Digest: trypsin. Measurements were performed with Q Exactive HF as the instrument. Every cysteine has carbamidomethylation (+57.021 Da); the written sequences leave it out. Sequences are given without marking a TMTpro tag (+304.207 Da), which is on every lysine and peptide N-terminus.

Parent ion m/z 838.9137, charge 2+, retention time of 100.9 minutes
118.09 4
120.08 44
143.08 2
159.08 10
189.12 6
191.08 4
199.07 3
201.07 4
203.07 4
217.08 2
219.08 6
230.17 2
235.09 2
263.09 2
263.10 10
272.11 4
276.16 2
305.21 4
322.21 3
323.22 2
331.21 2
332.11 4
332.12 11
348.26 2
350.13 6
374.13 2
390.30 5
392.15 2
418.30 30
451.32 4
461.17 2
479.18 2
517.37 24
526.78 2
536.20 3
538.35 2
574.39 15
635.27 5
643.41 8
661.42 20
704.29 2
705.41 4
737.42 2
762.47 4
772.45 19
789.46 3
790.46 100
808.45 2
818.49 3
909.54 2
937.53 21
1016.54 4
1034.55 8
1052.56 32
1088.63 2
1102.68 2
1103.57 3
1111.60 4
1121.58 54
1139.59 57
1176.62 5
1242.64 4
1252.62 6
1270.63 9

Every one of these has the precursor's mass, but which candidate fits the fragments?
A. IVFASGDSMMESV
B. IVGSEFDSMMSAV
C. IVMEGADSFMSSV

The answer is IVGSEFDSMMSAV, option B.

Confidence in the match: confident
Assignments: 118.09 y1+, 120.08 immonium F, 159.08 int. SA, 189.12 y2+, 191.08 int. SM-CO, 199.07 int. SE-H2O, 201.07 int. SM-H2O, 203.07 int. DS, 217.08 int. SE, 219.08 int. SM, 235.09 int. MM-CO, 263.09 int. MM, 263.10 int. FD, 276.16 y3+, 305.21 tag ion, 332.12 int. FDS-H2O, 350.13 int. FDS, 374.13 int. EFD-H2O, 390.30 a1+, 392.15 int. EFD, 418.30 b1+, 479.18 int. SEFD, 517.37 b2+, 574.39 b3+, 643.41 b4-H2O+, 661.42 b4+, 762.47 a5+, 772.45 b5-H2O+, 790.46 b5+, 909.54 a6+, 937.53 b6+, 1034.55 b7-H2O+, 1052.56 b7+, 1111.60 a8+, 1121.58 b8-H2O+, 1139.59 b8+, 1242.64 a9+, 1252.62 b9-H2O+, 1270.63 b9+